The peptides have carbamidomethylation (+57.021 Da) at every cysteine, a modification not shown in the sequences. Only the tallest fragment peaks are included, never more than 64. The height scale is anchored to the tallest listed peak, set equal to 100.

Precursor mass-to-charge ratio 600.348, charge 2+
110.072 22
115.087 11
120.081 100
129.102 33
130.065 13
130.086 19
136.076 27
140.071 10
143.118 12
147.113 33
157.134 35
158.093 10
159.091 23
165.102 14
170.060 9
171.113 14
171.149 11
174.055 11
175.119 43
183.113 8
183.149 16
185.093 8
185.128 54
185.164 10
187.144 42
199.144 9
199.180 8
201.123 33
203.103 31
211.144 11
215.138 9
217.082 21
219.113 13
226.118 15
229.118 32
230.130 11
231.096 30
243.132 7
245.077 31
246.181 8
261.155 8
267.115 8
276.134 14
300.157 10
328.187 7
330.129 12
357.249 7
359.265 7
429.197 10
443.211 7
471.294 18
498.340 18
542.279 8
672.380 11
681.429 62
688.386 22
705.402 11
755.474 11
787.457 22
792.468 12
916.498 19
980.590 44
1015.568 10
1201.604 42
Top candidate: IAVEVAEEIVK
Assignment confidence: 99%
Lower-ranked matches: nothing close
Mods: none
Chemical formula: C54H94N12O18
Calculated mass: 1198.6809 Da
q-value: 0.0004
Taxon: Spodoptera frugiperda
Neutral mass: 1198.681 Da
Cleavage: one end was not made by the enzyme
Order not fixed by the main ion series: I1-A2, A6-E8
Matched peaks: 129.102 y1-H2O; 130.086 y1-NH3; 147.113 y1; 157.134 a2; 185.128 b2; 246.181 y2; 359.265 y3; 688.386 y6; 787.457 y7; 916.498 y8; 1015.568 y9

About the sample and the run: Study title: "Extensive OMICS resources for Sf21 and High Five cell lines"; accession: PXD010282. Species in the dataset: Spodoptera frugiperda and Trichoplusia ni. Proteogenomic resource study building genome assemblies and gene predictions for the insect cell lines Sf21 (Spodoptera frugiperda) and High Five (Trichoplusia ni). Deep proteomes of each cell line were acquired to validate predicted genes; there is no experimental treatment. Sample details: strain: Sf21; material: cells; extract: tryptic peptides, high pH reversed-phase prefractionated; method: MaxQuant Andromeda peak list, HCD FTMS. The digestion used trypsin. Fragment m/z values are singly charged equivalents where a charge could be assigned, and as recorded otherwise.